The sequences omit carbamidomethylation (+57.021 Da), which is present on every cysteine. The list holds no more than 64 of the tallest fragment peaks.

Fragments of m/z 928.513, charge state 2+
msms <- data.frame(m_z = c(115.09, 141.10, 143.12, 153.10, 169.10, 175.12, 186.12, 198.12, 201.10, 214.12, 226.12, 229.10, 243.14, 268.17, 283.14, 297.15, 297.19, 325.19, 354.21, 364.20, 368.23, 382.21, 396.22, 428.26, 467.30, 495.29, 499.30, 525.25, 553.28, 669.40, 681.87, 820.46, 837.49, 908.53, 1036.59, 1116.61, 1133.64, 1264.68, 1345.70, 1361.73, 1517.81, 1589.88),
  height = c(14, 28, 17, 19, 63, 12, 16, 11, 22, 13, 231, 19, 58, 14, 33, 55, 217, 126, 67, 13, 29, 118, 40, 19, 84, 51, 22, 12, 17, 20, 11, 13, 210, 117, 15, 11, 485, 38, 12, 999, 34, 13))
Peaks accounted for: 1361.73: y14+; 1133.64: y12+; 226.12: int(PQ); 837.49: y9+; 325.19: int(PAGV); 908.53: y10+; 467.30: a6+; 354.21: y3-NH3+; 169.10: int(PA); 297.15: int(PQA); 495.29: b6+; 396.22: b5+; 1264.68: y13+; 1517.81: y16+; 368.23: a5+; 141.10: int(PA-CO); 201.10: int(PM-CO); 499.30: y5+; 669.40: y7+; 428.26: y4+; 153.10: b2-H2O+; 229.10: int(PM); 143.12: a2+; 553.28: int(PAGVPM); 1036.59: y11+; 268.17: b3+; 820.46: y9-NH3+; 175.12: y1+; 525.25: int(PMPQA); 198.12: int(PQ-CO)
Best hit: GIPAGVPMPQAPAGLAGPVR (0.99)
Modified residues: none
Formula: C83H138N24O22S
Matched intensity: 84%
Cleavages seen: 13 of 19
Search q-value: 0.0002

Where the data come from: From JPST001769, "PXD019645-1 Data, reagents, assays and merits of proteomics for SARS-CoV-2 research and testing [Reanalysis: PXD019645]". Digested with trypsin. The peptides were measured on Orbitrap Fusion Lumos.